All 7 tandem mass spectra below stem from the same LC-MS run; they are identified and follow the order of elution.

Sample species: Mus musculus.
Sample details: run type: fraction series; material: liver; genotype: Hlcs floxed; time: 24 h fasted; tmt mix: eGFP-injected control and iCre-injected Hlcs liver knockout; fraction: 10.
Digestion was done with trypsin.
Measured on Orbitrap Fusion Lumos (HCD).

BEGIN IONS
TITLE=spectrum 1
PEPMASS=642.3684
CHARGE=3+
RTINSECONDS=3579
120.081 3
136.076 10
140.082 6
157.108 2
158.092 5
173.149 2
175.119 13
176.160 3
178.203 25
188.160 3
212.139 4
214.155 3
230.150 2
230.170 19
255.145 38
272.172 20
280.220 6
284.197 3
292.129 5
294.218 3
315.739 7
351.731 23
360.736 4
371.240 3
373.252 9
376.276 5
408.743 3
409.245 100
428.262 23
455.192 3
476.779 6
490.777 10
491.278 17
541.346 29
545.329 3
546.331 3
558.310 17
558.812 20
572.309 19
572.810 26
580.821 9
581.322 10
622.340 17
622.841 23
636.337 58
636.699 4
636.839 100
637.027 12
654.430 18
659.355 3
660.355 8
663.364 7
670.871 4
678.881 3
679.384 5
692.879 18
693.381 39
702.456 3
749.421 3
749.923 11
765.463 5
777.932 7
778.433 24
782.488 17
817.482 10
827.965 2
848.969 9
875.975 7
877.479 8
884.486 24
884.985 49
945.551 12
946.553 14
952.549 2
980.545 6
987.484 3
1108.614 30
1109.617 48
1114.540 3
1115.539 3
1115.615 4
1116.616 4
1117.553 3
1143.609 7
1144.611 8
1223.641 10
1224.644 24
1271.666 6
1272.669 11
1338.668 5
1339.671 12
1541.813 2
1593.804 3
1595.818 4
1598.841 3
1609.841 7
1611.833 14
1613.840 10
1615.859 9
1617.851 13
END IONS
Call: (tmt)-K(tmt)DDYYQILGVPR, probability 0.99
Modified residues: a TMT 6/10/11-plex tag on the N-terminus and a TMT 6/10/11-plex tag on K1
Theoretical neutral mass: 1924.0824 Da
Share of listed intensity explained: 46%
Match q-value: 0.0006
Species: Mus musculus
Identified fragments: 175.12 -> y1, 272.17 -> y2, 371.24 -> y3, 428.26 -> y4, 541.35 -> y5, 654.43 -> y6, 782.49 -> y7, 945.55 -> y8, 1108.61 -> y9, 1223.64 -> y10, 1338.67 -> y11, 294.22 -> b1^2+, 702.46 -> b2, 351.73 -> b2^2+, 817.48 -> b3, 409.25 -> b3^2+, 980.55 -> b4, 490.78 -> b4^2+, 1143.61 -> b5, 572.31 -> b5^2+, 1271.67 -> b6, 636.34 -> b6^2+, 692.88 -> b7^2+, 749.42 -> b8^2+, 777.93 -> b9^2+, 157.11 -> y1-H2O, 158.09 -> y1-NH3, 255.15 -> y2-NH3, 765.46 -> y7-NH3, 952.55 -> a4, 1115.62 -> a5, 284.20 -> internal ILG, 292.13 -> internal YQ, 455.19 -> internal YYQ, 136.08 -> immonium Y, 230.17 -> tag ion, 572.81 -> b5^2+ isotope, 946.55 -> y8 isotope, 1116.62 -> a5 isotope, 1144.61 -> b5 isotope

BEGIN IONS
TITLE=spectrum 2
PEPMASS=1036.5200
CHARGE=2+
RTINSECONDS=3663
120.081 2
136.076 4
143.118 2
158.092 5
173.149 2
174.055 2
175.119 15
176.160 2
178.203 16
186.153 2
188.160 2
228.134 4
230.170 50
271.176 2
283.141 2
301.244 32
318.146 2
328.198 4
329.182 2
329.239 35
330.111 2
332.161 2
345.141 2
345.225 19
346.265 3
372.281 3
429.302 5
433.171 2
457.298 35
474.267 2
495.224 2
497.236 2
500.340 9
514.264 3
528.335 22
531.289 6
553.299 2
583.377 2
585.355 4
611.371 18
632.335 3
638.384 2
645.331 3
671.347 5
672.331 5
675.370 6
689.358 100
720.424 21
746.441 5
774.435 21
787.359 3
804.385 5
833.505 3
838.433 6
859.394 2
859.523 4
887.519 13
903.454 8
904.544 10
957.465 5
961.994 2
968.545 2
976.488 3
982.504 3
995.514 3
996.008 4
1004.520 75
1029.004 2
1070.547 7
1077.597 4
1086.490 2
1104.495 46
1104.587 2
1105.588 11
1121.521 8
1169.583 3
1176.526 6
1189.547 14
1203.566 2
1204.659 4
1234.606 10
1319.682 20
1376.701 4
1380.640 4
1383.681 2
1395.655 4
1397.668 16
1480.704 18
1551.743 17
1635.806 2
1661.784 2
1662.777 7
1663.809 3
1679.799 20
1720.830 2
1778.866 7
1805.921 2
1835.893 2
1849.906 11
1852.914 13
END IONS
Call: (tmt)-VQAM(ox)YIW(diox)VDGTGEGLR, probability 0.90
Modified residues: a TMT 6/10/11-plex tag on the N-terminus, oxidation on M4 and dioxidation on W7
Theoretical neutral mass: 2071.0247 Da
Share of listed intensity explained: 77%
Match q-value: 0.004
Species: Mus musculus
Identified fragments: 175.12 -> y1, 345.23 -> y3, 474.27 -> y4, 531.29 -> y5, 632.34 -> y6, 689.36 -> y7, 804.39 -> y8, 903.45 -> y9, 1121.52 -> y10, 1234.61 -> y11, 1397.67 -> y12, 329.24 -> b1, 457.30 -> b2, 528.34 -> b3, 675.37 -> b4, 838.43 -> b5, 1169.58 -> b7, 1383.68 -> b9, 158.09 -> y1-NH3, 271.18 -> y2-NH3, 328.20 -> y3-NH3, 514.26 -> y5-NH3, 671.35 -> y7-H2O, 672.33 -> y7-NH3, 787.36 -> y8-NH3, 1104.50 -> y10-NH3, 1380.64 -> y12-NH3, 1480.70 -> y13-CH4SO, 1551.74 -> y14-CH4SO, 1679.80 -> y15-CH4SO, 611.37 -> b4-CH4SO, 774.44 -> b5-CH4SO, 887.52 -> b6-CH4SO, 1105.59 -> b7-CH4SO, 1204.66 -> b8-CH4SO, 1319.68 -> b9-CH4SO, 1376.70 -> b10-CH4SO, 1663.81 -> b13-CH4SO, 1720.83 -> b14-CH4SO, 301.24 -> a1, 429.30 -> a2, 500.34 -> a3, 1004.52 -> precursor-CH4SO^2+, 318.15 -> internal W(diox)V, 332.16 -> internal IW(diox), 345.14 -> internal GTGE, 433.17 -> internal W(diox)VD, 495.22 -> internal YIW(diox), 136.08 -> immonium Y, 230.17 -> tag ion

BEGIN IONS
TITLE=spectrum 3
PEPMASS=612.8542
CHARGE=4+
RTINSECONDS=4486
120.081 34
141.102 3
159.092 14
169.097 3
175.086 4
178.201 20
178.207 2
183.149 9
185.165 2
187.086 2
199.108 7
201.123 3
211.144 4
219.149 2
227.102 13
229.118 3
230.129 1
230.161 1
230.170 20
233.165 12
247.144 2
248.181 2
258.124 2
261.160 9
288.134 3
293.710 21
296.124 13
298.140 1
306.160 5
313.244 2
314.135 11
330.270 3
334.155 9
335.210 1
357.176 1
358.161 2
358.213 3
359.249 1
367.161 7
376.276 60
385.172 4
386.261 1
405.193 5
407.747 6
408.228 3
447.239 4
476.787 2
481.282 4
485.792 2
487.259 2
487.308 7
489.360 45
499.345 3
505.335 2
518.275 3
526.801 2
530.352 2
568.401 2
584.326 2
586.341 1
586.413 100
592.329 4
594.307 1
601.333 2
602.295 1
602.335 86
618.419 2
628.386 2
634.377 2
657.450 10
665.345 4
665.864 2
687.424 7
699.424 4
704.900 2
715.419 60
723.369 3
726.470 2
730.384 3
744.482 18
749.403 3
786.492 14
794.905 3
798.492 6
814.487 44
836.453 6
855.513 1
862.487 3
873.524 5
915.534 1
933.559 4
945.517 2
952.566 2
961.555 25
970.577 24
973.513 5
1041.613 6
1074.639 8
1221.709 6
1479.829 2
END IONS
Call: K(tmt)EDLVFIFWAPESAPLK(tmt), probability 0.95
Modified residues: a TMT 6/10/11-plex tag on K1 and a TMT 6/10/11-plex tag on K17
Theoretical neutral mass: 2447.3870 Da
Share of listed intensity explained: 86%
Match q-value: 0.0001
Species: Mus musculus
Identified fragments: 376.28 -> y1, 489.36 -> y2, 586.41 -> y3, 293.71 -> y3^2+, 657.45 -> y4, 744.48 -> y5, 873.52 -> y6, 970.58 -> y7, 485.79 -> y7^2+, 1041.61 -> y8, 487.31 -> b2, 602.34 -> b3, 715.42 -> b4, 358.21 -> b4^2+, 814.49 -> b5, 407.75 -> b5^2+, 961.56 -> b6, 481.28 -> b6^2+, 1074.64 -> b7, 1221.71 -> b8, 359.25 -> y1-NH3, 568.40 -> y3-H2O, 726.47 -> y5-H2O, 855.51 -> y6-H2O, 952.57 -> y7-H2O, 476.79 -> y7-H2O^2+, 584.33 -> b3-H2O, 330.27 -> a1, 687.42 -> a4, 786.49 -> a5, 933.56 -> a6, 141.10 -> internal AP-CO, 169.10 -> internal AP, 183.15 -> internal PL-CO, 199.11 -> internal PE-CO, 201.12 -> internal DL-CO, 211.14 -> internal PL, 219.15 -> internal VF-CO, 227.10 -> internal PE, 229.12 -> internal DL, 230.13 -> internal WA-CO, 233.17 -> internal FI-CO, 247.14 -> internal VF, 258.12 -> internal WA, 261.16 -> internal FI, 296.12 -> internal PES-H2O, 298.14 -> internal APE, 306.16 -> internal FW-CO, 314.14 -> internal PES, 334.16 -> internal FW, 358.16 -> internal EDL, 385.17 -> internal APES, 405.19 -> internal FWA, 408.23 -> internal FIF, 447.24 -> internal IFW, 518.28 -> internal IFWA, 594.31 -> internal FIFW, 120.08 -> immonium F, 159.09 -> immonium W, 230.17 -> tag ion

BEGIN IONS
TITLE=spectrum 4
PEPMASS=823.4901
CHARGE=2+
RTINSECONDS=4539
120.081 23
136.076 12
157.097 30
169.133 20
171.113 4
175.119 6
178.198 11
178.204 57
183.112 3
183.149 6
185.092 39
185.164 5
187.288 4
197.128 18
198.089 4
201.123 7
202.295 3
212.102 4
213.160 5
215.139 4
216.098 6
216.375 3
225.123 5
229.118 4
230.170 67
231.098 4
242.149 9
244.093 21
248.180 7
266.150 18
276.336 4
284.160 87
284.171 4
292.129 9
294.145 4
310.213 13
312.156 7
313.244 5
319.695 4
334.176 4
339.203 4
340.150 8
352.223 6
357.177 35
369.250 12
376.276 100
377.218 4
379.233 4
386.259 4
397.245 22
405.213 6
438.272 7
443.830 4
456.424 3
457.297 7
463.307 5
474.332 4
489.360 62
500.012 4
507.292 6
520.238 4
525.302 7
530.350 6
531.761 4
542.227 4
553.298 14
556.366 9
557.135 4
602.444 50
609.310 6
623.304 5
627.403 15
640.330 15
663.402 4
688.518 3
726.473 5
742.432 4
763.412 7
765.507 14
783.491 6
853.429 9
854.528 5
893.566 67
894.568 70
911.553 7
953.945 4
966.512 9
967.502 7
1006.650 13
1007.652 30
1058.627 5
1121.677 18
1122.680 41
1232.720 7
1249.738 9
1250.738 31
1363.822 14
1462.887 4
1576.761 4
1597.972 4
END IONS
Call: SPVLQDIAGYLLK(tmt), probability 0.99
Modified residues: a TMT 6/10/11-plex tag on K13
Theoretical neutral mass: 1644.9653 Da
Share of listed intensity explained: 65%
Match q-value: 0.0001
Species: Mus musculus
Identified fragments: 376.28 -> y1, 489.36 -> y2, 602.44 -> y3, 765.51 -> y4, 893.57 -> y6, 1006.65 -> y7, 1121.68 -> y8, 1249.74 -> y9, 185.09 -> b2, 284.16 -> b3, 397.25 -> b4, 525.30 -> b5, 640.33 -> b6, 1232.72 -> y9-NH3, 266.15 -> b3-H2O, 379.23 -> b4-H2O, 507.29 -> b5-H2O, 623.30 -> b6-NH3, 157.10 -> a2, 369.25 -> a4, 169.13 -> internal PV-CO, 185.16 -> internal VL-CO, 197.13 -> internal PV, 201.12 -> internal DI-CO, 213.16 -> internal VL, 216.10 -> internal QD-CO, 229.12 -> internal DI, 242.15 -> internal LQ, 244.09 -> internal QD, 292.13 -> internal AGY, 310.21 -> internal PVL, 334.18 -> internal GYL, 357.18 -> internal LQD, 405.21 -> internal IAGY, 438.27 -> internal PVLQ, 553.30 -> internal PVLQD, 136.08 -> immonium Y, 230.17 -> tag ion, 894.57 -> y6 isotope

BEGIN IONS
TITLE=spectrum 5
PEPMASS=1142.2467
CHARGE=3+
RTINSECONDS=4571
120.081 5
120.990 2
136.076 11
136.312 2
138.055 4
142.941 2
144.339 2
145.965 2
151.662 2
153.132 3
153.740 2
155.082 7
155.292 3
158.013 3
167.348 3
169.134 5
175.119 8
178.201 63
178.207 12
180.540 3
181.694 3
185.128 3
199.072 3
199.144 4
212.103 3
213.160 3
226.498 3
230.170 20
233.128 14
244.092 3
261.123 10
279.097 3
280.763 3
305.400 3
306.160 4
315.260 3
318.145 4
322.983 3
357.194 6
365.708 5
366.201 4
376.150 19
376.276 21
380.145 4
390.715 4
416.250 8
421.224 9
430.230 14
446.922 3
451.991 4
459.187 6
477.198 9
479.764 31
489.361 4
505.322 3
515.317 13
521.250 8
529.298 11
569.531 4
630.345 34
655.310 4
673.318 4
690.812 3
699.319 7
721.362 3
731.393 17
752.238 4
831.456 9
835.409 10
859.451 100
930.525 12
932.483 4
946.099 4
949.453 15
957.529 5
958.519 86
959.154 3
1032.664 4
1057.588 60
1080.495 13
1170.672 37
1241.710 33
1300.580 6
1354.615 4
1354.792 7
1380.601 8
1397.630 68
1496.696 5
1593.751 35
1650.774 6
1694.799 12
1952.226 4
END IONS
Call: (tmt)-WVDTQVVLALPYDTPVPGYMNNTVNTMR via the M+1 peak, probability 0.99
Modified residues: a TMT 6/10/11-plex tag on the N-terminus
Theoretical neutral mass: 3422.7206 Da
Share of listed intensity explained: 70%
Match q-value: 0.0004
Species: Mus musculus
Identified fragments: 175.12 -> y1, 306.16 -> y2, 521.25 -> y4, 721.36 -> y6, 835.41 -> y7, 949.45 -> y8, 1080.50 -> y9, 1300.58 -> y11, 1397.63 -> y12, 699.32 -> y12^2+, 1496.70 -> y13, 1593.75 -> y14, 1694.80 -> y15, 416.25 -> b1, 515.32 -> b2, 630.35 -> b3, 731.39 -> b4, 859.45 -> b5, 958.52 -> b6, 1057.59 -> b7, 1170.67 -> b8, 1241.71 -> b9, 1354.79 -> b10, 1380.60 -> y12-NH3, 690.81 -> y12-NH3^2+, 831.46 -> a5, 930.53 -> a6, 155.08 -> internal PG, 185.13 -> internal LA, 199.14 -> internal VV, 213.16 -> internal VL, 233.13 -> internal PY-CO, 261.12 -> internal PY, 279.10 -> internal YD, 318.15 -> internal PGY, 376.15 -> internal PYD, 380.15 -> internal YDT, 477.20 -> internal PYDT, 673.32 -> internal PYDTPV, 136.08 -> immonium Y, 230.17 -> tag ion

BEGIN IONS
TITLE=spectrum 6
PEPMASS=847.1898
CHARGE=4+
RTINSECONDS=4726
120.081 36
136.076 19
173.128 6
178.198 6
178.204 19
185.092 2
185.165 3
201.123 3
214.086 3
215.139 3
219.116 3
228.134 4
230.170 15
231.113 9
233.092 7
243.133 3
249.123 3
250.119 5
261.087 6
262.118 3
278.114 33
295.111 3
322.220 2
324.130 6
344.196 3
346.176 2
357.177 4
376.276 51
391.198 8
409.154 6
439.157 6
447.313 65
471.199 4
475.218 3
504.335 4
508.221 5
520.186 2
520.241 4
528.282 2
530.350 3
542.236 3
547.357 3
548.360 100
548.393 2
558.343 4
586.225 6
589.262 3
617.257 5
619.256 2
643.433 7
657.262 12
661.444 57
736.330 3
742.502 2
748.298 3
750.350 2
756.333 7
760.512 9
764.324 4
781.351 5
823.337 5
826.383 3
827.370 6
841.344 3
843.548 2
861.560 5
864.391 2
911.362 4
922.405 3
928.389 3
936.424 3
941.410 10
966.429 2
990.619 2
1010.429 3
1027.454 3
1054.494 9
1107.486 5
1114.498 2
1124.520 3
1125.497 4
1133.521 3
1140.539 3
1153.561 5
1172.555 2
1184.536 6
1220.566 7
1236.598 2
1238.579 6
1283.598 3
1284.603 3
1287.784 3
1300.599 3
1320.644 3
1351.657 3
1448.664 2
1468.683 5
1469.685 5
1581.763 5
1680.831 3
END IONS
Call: YNLENFM(ox)VINAVAFDHADPSIFTVLTAK(tmt), probability 0.90
Modified residues: oxidation on M7 and a TMT 6/10/11-plex tag on K28
Theoretical neutral mass: 3384.7267 Da
Share of listed intensity explained: 70%
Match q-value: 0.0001
Species: Mus musculus
Identified fragments: 376.28 -> y1, 447.31 -> y2, 548.36 -> y3, 661.44 -> y4, 760.51 -> y5, 861.56 -> y6, 278.11 -> b2, 391.20 -> b3, 520.24 -> b4, 781.35 -> b6, 928.39 -> b7, 1027.45 -> b8, 1140.54 -> b9, 530.35 -> y3-H2O, 643.43 -> y4-H2O, 322.22 -> y4-H2O^2+, 742.50 -> y5-H2O, 843.55 -> y6-H2O, 990.62 -> y7-H2O, 1287.78 -> y10-H2O, 261.09 -> b2-NH3, 617.26 -> b5-NH3, 764.32 -> b6-NH3, 864.39 -> b7-CH4SO, 911.36 -> b7-NH3, 1010.43 -> b8-NH3, 250.12 -> a2, 173.13 -> internal SI-CO, 185.09 -> internal PS, 201.12 -> internal SI, 215.14 -> internal LT, 228.13 -> internal NL, 231.11 -> internal FT-H2O, 243.13 -> internal LE, 249.12 -> internal FT, 262.12 -> internal NF, 295.11 -> internal FM(ox), 324.13 -> internal DHA, 357.18 -> internal NLE, 409.15 -> internal NFM(ox), 439.16 -> internal DHAD, 471.20 -> internal AFDH, 508.22 -> internal NFM(ox)V, 120.08 -> immonium F, 136.08 -> immonium Y, 230.17 -> tag ion

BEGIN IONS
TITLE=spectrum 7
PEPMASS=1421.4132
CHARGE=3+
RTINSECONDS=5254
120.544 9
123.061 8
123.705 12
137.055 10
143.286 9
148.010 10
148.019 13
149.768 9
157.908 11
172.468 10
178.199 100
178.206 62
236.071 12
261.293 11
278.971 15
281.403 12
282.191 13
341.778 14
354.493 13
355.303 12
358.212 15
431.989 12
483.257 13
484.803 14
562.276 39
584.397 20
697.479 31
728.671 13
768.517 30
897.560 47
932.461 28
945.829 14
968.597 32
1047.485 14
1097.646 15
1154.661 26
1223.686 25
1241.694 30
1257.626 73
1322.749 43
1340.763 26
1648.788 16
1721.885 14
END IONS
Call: (tmt)-QIILAEAEGSVPFLVSATSGTTVLGAFDPLDAIADVC(cam)QR via the M+1 peak, probability 0.90
Modified residues: a TMT 6/10/11-plex tag on the N-terminus and carbamidomethylation on C37
Theoretical neutral mass: 4260.2191 Da
Share of listed intensity explained: 52%
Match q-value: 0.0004
Species: Mus musculus
Identified fragments: 562.28 -> y4, 932.46 -> y8, 1047.49 -> y9, 1257.63 -> y11, 584.40 -> b3, 697.48 -> b4, 768.52 -> b5, 897.56 -> b6, 968.60 -> b7, 1097.65 -> b8, 1154.66 -> b9, 1241.69 -> b10, 1340.76 -> b11, 1223.69 -> b10-H2O, 1322.75 -> b11-H2O, 358.21 -> internal PFL